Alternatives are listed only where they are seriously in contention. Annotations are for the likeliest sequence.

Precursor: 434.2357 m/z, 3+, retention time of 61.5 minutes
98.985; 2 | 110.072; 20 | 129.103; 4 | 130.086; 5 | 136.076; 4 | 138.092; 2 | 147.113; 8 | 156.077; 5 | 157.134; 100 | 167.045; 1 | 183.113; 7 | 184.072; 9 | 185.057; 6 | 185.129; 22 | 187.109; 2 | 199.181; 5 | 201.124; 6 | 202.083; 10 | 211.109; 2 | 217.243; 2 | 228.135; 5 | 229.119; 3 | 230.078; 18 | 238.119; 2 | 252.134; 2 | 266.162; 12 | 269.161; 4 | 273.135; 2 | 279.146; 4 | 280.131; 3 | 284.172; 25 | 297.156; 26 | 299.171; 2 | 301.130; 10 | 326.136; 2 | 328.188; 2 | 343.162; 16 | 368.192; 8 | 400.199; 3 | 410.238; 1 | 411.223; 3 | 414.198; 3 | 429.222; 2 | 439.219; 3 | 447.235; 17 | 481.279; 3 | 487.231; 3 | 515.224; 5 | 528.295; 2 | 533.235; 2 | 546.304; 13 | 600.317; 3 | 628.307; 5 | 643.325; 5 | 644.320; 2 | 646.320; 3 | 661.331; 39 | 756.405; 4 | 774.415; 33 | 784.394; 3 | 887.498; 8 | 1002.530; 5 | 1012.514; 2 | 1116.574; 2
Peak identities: y1 +K (147.113), y2 +H (284.172), y3 +Y (447.235), y4 +V (546.304), y5 +D (661.331), y6 +I (774.415), y7 +I (887.498), y8 +S[+27.9949] (1002.530), y9 +N (1116.574), b2 +AL (185.129), b3 +N (299.171), b4 +S[+27.9949] (414.198), y1-18 (129.103), y1-17 (130.086), y2-18 (266.162), y3-18 (429.222), y4-18 (528.295), y5-18 (643.325), y6-18 (756.405), a2 (157.134), internal S[+27.9949]I-28 (201.124), internal NS[+27.9949]-28 (202.083), internal S[+27.9949]I-18 (211.109), internal LN (228.135), internal S[+27.9949]I (229.119), internal NS[+27.9949] (230.078), internal YH-28 (273.135), internal YH (301.130), internal IDV (328.188), internal LNS[+27.9949] (343.162), internal VYH (400.199), internal DVYH (515.224), imm(H) (110.072), imm(Y) (136.076)
Matches:
- ALNS[+27.9949]IIDVYHK: 0.90
PTMs: formylation on S4
Elemental formula: C59H93N15O18
Calculated monoisotopic mass: 1299.6823 Da
Mass error: +2.3 ppm
Cleavages seen: 9 of 10
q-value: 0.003
Precursor neutral mass: 1299.685 Da

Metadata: Origin (species): Homo sapiens. Sample conditions: material: wound fluid; clinical group: fingertip amputation wound; treatment: silicone finger cap. Cleavage enzyme: trypsin. Acquisition was done on Q Exactive HF.